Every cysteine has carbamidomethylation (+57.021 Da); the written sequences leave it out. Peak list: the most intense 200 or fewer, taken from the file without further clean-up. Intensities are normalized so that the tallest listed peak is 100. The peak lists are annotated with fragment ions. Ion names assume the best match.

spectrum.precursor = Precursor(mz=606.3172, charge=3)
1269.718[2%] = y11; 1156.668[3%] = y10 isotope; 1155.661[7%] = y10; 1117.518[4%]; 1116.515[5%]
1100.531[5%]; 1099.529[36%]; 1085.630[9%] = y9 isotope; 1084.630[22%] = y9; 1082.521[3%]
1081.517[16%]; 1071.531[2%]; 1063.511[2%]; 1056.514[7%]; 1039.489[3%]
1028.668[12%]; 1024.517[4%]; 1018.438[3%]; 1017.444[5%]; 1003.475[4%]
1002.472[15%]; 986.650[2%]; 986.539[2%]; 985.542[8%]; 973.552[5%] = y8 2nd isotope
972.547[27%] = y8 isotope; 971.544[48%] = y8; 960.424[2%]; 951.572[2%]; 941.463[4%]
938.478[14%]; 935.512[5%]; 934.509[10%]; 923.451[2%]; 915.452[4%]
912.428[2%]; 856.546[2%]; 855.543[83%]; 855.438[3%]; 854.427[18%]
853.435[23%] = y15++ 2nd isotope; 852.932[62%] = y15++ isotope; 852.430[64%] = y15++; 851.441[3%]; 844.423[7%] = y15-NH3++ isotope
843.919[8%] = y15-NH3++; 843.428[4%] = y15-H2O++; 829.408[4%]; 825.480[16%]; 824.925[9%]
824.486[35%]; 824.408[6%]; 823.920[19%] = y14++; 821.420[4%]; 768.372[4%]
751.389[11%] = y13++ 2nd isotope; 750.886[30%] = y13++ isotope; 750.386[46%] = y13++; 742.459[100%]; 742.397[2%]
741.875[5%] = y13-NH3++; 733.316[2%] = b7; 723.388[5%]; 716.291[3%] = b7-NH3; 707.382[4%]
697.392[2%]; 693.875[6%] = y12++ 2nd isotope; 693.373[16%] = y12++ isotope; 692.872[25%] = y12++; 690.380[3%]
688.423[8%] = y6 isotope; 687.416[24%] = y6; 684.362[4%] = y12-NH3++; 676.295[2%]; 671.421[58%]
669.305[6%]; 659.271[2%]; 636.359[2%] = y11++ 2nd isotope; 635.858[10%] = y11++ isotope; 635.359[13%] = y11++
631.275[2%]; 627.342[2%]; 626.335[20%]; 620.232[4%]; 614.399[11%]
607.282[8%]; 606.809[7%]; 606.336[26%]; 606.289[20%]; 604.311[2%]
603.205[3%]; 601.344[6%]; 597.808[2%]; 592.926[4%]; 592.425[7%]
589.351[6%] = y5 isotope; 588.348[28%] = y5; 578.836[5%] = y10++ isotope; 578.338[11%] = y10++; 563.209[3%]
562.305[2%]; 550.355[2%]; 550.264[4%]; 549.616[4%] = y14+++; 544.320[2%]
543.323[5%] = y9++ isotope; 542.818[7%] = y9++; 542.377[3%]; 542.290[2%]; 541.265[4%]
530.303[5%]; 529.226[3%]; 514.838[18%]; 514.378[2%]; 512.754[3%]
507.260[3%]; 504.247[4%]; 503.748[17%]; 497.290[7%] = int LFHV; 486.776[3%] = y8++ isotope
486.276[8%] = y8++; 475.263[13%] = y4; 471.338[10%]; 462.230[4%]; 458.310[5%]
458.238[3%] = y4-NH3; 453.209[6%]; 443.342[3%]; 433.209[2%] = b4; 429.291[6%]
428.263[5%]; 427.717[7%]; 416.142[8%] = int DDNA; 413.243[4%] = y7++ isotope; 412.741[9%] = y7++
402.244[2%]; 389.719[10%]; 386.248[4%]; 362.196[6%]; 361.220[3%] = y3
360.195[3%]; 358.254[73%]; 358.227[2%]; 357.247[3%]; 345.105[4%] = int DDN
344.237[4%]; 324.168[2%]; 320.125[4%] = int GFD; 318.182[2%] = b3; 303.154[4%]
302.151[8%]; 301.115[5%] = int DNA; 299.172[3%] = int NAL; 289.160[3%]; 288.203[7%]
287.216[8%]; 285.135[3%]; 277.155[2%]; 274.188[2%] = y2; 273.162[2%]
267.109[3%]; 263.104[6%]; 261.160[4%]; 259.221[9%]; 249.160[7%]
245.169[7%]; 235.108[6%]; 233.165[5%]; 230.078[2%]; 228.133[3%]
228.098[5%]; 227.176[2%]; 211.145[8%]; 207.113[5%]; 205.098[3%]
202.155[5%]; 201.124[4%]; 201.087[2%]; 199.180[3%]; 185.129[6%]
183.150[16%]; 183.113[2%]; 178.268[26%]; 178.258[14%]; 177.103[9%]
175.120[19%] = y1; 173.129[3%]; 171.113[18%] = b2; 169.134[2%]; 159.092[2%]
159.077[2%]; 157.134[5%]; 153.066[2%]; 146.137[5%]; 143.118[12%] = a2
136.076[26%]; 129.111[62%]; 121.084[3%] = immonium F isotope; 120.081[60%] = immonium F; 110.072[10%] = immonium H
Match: LGFDDNALFHVINSVR
Confidence: 99%
Modifications: none
Elemental formula: C82H125N23O24
Bonds covered: 15 of 15
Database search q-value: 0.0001
Organism: Rhizobium etli
Precursor neutral mass: 1815.930 Da
Residues the ladder does not order: none

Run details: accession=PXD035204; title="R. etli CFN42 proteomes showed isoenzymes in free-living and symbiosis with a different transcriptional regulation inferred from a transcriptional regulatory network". Sampled organism(s): Rhizobium etli CFN 42. The sample: strain: CFN42; material: free-living cells; setting: free-living culture; time: 6 h growth; medium: minimal medium with ammonium chloride and succinate. The digest was prepared with trypsin. These are HCD spectra acquired on LTQ.